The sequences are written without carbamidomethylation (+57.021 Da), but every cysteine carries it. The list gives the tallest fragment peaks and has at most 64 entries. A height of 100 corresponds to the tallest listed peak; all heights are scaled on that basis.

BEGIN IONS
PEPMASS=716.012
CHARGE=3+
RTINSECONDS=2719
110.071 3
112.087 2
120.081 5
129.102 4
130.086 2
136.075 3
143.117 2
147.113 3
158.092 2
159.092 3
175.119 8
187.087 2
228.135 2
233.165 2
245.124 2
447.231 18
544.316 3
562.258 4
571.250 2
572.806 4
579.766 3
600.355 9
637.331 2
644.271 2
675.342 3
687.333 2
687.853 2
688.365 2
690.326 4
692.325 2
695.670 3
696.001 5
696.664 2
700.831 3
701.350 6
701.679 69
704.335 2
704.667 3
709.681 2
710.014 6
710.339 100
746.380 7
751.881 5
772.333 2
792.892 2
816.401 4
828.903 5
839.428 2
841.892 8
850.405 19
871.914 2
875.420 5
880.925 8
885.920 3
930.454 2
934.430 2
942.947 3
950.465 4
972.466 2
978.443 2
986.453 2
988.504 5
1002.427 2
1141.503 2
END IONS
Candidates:
1. (+43.01)-WREEQTERLEALDANSR (toss-up)
Neutral mass: 2145.014 Da
Fragment assignments:
112.087: imm. R-NH3
158.092: y1-NH3
159.092: imm. W
175.119: y1
245.124: y2-NH3
447.231: y4
562.258: y5
571.250: b8-NH3++
572.806: y10++
579.766: b8++
637.331: y11++
675.342: y6
687.853: y12++
700.831: b10++
710.014: parent-H2O+++
710.339: parent-NH3+++
746.380: y7
751.881: y13++
772.333: b5
792.892: b12++
816.401: y14++
841.892: b13-NH3++
850.405: b13++
871.914: y15-H2O++
875.420: y8
880.925: y15++
885.920: b14++
934.430: b15-NH3++
942.947: b15++
950.465: y16-NH3++
986.453: b16++
988.504: y9
1002.427: b7
1141.503: b8-NH3

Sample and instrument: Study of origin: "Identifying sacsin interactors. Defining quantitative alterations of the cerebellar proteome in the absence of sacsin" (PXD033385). Organisms in this study: Homo sapiens and Mus musculus. Sample details: strain: C57BL/6; material: cerebellum; genotype: Sacs knockout; extract: whole tissue lysate (8 M urea); method: Orbitrap Exploris 480. The digestion used trypsin. The experiment used HCD for fragmentation.